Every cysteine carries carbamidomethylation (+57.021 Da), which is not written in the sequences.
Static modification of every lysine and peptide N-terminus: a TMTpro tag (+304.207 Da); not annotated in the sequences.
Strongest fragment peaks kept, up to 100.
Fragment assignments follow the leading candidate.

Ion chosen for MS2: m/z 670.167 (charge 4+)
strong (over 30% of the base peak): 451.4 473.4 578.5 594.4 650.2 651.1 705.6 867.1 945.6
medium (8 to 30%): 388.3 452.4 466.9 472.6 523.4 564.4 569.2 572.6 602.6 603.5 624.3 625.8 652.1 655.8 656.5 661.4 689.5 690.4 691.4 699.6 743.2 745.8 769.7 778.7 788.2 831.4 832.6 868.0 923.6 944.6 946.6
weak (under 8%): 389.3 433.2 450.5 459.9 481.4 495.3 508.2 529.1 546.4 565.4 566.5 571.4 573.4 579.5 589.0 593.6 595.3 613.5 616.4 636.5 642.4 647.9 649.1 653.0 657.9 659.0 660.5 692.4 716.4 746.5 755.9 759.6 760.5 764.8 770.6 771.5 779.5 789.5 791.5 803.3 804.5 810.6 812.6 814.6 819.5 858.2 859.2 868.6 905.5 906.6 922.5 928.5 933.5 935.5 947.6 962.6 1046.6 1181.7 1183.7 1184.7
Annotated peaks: 867.1: b10²⁺, 473.4: y6²⁺, 945.6: y6, 451.4: y1, 594.4: b8²⁺, 564.4: y2, 689.5: y7²⁺, 946.6: y6 13C, 944.6: b6, 452.4: y1 13C, 603.5: b3, 831.4: b5, 565.4: y2 13C, 791.5: y4
Suggested sequence: NLALDINELKPGNLLK [99%]
PTMs: only the fixed ones; Elemental formula: C103[13C]21H212N24[15N]6O33; Intensity explained: 31%; Backbone bonds with an ion: 9 of 15; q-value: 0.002; Protein's organism: Homo sapiens; Neutral mass: 2676.639 Da; Residues the ladder does not order: N1-A3, L4-D5, N7-E8, P11-G12, N13-L14

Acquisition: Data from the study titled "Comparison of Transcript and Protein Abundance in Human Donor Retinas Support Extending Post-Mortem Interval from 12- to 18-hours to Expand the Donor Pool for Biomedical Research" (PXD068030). Species sampled: Homo sapiens. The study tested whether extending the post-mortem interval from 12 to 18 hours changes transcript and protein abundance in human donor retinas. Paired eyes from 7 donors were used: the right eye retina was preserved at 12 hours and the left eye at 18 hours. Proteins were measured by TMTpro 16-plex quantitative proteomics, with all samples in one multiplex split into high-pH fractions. Recorded for this sample: material: retina (macular punch inferior to fovea); mixed in multiplex: post-mortem interval 12 h and 18 h, 7 donors; fraction: high pH fraction 35% acetonitrile. Peptides were generated by digestion with trypsin. Instrument: Orbitrap Eclipse; fragmentation: CID. Fragment masses are of low resolution, good to about 0.5 m/z.